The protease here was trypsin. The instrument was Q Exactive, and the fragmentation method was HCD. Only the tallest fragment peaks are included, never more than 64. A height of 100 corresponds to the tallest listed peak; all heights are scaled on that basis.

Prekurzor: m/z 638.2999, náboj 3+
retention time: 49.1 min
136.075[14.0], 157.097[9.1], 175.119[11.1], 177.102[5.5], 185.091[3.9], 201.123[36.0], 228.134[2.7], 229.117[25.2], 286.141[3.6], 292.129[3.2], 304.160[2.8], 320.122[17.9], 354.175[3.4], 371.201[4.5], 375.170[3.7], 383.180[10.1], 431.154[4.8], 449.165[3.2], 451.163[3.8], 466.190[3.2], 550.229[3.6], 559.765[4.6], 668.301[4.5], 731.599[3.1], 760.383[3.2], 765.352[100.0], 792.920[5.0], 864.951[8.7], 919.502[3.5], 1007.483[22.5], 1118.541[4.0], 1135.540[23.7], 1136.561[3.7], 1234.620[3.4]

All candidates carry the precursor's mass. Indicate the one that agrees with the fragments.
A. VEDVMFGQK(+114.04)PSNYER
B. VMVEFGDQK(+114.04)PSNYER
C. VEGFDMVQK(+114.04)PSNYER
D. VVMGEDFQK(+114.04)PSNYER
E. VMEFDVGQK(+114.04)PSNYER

Option C, VEGFDMVQK(+114.04)PSNYER. Matched fragment ions of the b and y series: 8 for A, 7 for B, 10 for C, 7 for D and 7 for E.

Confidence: 99%
Peak annotations:
175.12 → y1
304.16 → y2
668.30 → y5
765.35 → y6
383.18 → y6++
1007.48 → y7
1135.54 → y8
1234.62 → y9
229.12 → b2
286.14 → b3
1118.54 → y8-NH3
559.77 → y8-NH3++
201.12 → a2
157.10 → internal-PS-CO
185.09 → internal-PS
228.13 → internal-VQ
320.12 → internal-GFD
371.20 → internal-QK(+114.04)
449.17 → internal-EGFD
451.16 → internal-GFDM
136.08 → Y immonium